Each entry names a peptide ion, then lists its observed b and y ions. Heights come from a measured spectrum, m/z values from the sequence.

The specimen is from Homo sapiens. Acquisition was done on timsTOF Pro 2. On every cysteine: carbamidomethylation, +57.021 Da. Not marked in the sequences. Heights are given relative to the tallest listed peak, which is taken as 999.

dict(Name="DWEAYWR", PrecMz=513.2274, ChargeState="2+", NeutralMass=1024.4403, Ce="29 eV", data=[(302.114, 351, "b(2)"), (361.198, 128, "y(2)"), (431.156, 222, "b(3)"), (502.193, 141, "b(4)"), (524.262, 244, "y(3)"), (595.299, 639, "y(4)"), (665.257, 31, "b(5)"), (724.341, 999, "y(5)"), (910.421, 119, "y(6)")])

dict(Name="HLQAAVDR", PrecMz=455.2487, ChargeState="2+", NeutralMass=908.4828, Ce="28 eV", data=[(251.150, 268, "b(2)"), (290.146, 96, "y(2)"), (379.209, 100, "b(3)"), (389.214, 158, "y(3)"), (450.246, 185, "b(4)"), (460.251, 110, "y(4)"), (521.283, 185, "b(5)"), (531.289, 460, "y(5)"), (620.352, 76, "b(6)"), (659.347, 999, "y(6)"), (735.378, 86, "b(7)"), (772.431, 460, "y(7)")])

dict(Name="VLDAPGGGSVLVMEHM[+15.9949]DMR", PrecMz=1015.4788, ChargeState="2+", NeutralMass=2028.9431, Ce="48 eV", data=[(306.159, 999, "y(2)"), (328.187, 999, "b(3)"), (399.224, 886, "b(4)"), (421.186, 415, "y(3)"), (496.277, 471, "b(5)"), (568.222, 811, "y(4)"), (610.320, 848, "b(7)"), (667.341, 547, "b(8)"), (705.281, 735, "y(5)"), (754.373, 829, "b(9)"), (966.525, 452, "b(11)"), (1065.594, 207, "b(12)"), (1177.516, 189, "y(9)")])

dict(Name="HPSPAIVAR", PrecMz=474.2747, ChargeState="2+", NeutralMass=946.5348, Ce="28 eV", data=[(235.119, 893, "b(2)"), (322.151, 212, "b(3)"), (345.224, 398, "y(3)"), (458.309, 221, "y(4)"), (529.346, 88, "y(5)"), (603.325, 106, "b(6)"), (626.398, 999, "y(6)"), (713.430, 460, "y(7)"), (810.483, 937, "y(8)")])

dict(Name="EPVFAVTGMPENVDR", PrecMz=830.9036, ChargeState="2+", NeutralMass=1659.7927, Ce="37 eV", data=[(473.239, 999, "b(4)"), (503.257, 365, "y(4)"), (544.277, 317, "b(5)"), (643.345, 761, "b(6)"), (729.353, 349, "y(6)"), (744.393, 619, "b(7)"), (801.414, 444, "b(8)"), (917.415, 745, "y(8)"), (932.455, 174, "b(9)"), (1018.462, 365, "y(9)"), (1188.568, 523, "y(11)")])

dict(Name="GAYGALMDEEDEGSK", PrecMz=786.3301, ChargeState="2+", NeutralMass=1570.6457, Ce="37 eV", data=[(349.151, 999, "b(4)"), (420.188, 768, "b(5)"), (533.272, 730, "b(6)"), (664.312, 538, "b(7)"), (793.321, 864, "y(7)"), (908.348, 230, "y(8)"), (1039.388, 250, "y(9)"), (1152.473, 672, "y(10)")])

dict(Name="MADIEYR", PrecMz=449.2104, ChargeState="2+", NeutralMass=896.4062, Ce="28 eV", data=[(338.182, 86, "y(2)"), (467.225, 570, "y(3)"), (580.309, 351, "y(4)"), (695.336, 999, "y(5)"), (766.373, 593, "y(6)")])

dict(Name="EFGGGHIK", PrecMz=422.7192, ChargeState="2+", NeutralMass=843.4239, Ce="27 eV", data=[(260.197, 45, "y(2)"), (277.118, 86, "b(2)"), (397.256, 189, "y(3)"), (454.277, 250, "y(4)"), (511.299, 240, "y(5)"), (568.320, 999, "y(6)"), (585.242, 19, "b(6)"), (698.326, 19, "b(7)"), (715.389, 196, "y(7)")])

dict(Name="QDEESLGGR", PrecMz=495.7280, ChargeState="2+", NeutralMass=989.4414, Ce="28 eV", data=[(232.140, 146, "y(2)"), (289.162, 338, "y(3)"), (402.246, 247, "y(4)"), (489.278, 999, "y(5)"), (618.321, 262, "y(6)"), (747.363, 272, "y(7)"), (862.390, 242, "y(8)")])

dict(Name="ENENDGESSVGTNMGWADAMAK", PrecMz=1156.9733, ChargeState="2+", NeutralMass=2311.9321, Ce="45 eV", data=[(349.190, 563, "y(3)"), (373.135, 886, "b(3)"), (420.228, 591, "y(4)"), (487.178, 703, "b(4)"), (535.254, 549, "y(5)"), (602.205, 450, "b(5)"), (606.292, 352, "y(6)"), (659.227, 324, "b(6)"), (788.269, 549, "b(7)"), (792.371, 535, "y(7)"), (849.392, 549, "y(8)"), (875.301, 169, "b(8)"), (962.333, 366, "b(9)"), (980.433, 295, "y(9)"), (1061.402, 591, "b(10)"), (1094.476, 169, "y(10)"), (1195.523, 141, "y(11)"), (1252.545, 999, "y(12)"), (1438.645, 141, "y(14)")])

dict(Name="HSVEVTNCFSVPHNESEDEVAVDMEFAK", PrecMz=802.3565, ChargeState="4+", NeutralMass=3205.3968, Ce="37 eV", data=[(218.150, 171, "y(2)"), (225.098, 240, "b(2)"), (324.167, 326, "b(3)"), (327.166, 395, "b(6)++"), (365.218, 460, "y(3)"), (370.668, 139, "y(6)++"), (384.188, 278, "b(7)++"), (420.202, 326, "y(7)++"), (453.209, 369, "b(4)"), (455.721, 219, "y(8)++"), (464.203, 930, "b(8)++"), (494.261, 251, "y(4)"), (505.255, 395, "y(9)++"), (537.737, 534, "b(9)++"), (552.278, 518, "b(5)"), (581.253, 283, "b(10)++"), (625.301, 582, "y(5)"), (653.325, 59, "b(6)"), (679.314, 294, "b(12)++"), (740.328, 742, "y(6)"), (747.843, 267, "b(13)++"), (767.368, 588, "b(7)"), (804.865, 246, "b(14)++"), (839.397, 176, "y(7)"), (869.386, 299, "b(15)++"), (910.434, 289, "y(8)"), (912.902, 198, "b(16)++"), (927.399, 374, "b(8)"), (973.925, 171, "y(17)++"), (977.423, 118, "b(17)++"), (1009.502, 224, "y(9)"), (1023.460, 224, "y(18)++"), (1034.937, 251, "b(18)++"), (1066.976, 75, "y(19)++"), (1099.458, 999, "b(19)++"), (1138.545, 53, "y(10)"), (1140.510, 171, "y(20)++"), (1148.992, 417, "b(20)++"), (1184.511, 150, "b(21)++"), (1253.572, 107, "y(11)"), (1260.568, 59, "b(11)")])